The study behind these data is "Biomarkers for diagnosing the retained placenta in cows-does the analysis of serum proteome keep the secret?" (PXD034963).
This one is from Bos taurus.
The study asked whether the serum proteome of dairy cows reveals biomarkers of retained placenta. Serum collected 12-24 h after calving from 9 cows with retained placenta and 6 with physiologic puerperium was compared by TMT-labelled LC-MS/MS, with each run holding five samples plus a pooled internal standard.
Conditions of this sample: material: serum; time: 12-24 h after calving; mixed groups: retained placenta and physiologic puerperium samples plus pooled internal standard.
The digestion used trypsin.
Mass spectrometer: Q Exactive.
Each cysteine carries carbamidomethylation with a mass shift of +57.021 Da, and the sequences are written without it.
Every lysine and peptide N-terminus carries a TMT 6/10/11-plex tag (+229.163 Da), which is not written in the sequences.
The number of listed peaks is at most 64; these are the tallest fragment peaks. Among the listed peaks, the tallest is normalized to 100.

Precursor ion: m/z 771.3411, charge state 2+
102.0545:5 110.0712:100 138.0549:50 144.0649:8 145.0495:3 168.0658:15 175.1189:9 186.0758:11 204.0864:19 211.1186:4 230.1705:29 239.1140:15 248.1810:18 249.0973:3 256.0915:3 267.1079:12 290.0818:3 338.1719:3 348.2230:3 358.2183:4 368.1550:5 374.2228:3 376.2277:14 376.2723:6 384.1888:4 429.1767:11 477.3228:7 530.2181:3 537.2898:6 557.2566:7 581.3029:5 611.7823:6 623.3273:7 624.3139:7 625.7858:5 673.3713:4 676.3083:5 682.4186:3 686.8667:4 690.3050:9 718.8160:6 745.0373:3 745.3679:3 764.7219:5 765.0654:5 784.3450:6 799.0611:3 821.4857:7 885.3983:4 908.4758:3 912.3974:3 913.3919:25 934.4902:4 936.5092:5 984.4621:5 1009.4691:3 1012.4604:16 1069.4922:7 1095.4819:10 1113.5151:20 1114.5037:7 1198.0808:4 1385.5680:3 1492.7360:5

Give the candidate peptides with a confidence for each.
GSYSCEVTHEGS (confidence 99%)

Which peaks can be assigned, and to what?
102.0545 = imm. E, 110.0712 = imm. H, 230.1705 = tag ion, 368.1550 = int(THE), 374.2228 = b2, 429.1767 = y4, 530.2181 = y5, 537.2898 = b3, 624.3139 = b4, 625.7858 = b9^2+, 690.3050 = b10^2+, 718.8160 = b11^2+, 784.3450 = b5, 885.3983 = a6, 913.3919 = b6, 984.4621 = a7, 1012.4604 = b7, 1095.4819 = b8-H2O, 1113.5151 = b8

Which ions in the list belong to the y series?
y4 and y5.

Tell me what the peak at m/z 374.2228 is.
Ion: b2. m/z: 374.2228. Corresponds to the first 2 residues (GS), charge 1+.

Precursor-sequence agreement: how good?
Compared with the calculated m/z (771.3406), the error amounts to +0.6 ppm.

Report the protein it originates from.
Ig-like domain-containing protein (A5PK72), residues 213 to 224 (other genes whose proteins hold it: 10).